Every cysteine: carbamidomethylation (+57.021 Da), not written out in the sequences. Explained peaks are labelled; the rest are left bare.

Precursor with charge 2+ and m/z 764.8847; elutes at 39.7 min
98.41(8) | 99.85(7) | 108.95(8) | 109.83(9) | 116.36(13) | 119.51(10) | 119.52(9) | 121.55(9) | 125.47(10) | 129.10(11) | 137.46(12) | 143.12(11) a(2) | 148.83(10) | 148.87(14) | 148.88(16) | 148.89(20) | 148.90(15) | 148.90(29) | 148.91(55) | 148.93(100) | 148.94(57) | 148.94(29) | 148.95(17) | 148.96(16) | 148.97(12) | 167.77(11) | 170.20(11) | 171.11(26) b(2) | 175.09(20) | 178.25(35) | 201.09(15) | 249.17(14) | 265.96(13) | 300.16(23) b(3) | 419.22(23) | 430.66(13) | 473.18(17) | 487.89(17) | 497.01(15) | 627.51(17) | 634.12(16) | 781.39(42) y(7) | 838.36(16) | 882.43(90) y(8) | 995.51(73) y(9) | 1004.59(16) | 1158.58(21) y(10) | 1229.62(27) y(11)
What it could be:
- VAEAYLTYAEATAR (0.90)
Elemental formula: C68H105N17O23; Monoisotopic mass: 1527.7569 Da; Intensity explained: 29%; Backbone bonds with an ion: 6 of 13; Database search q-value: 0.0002; Measured neutral mass: 1527.755 Da; Order not fixed by the main ion series: V1-A2, Y8-R14

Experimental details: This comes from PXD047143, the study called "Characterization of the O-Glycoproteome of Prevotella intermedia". Sample source (organism): Prevotella intermedia ATCC 25611 = DSM 20706. Sample details: strain: ATCC 25611. Proteins were digested with trypsin. Run on Orbitrap Fusion Lumos.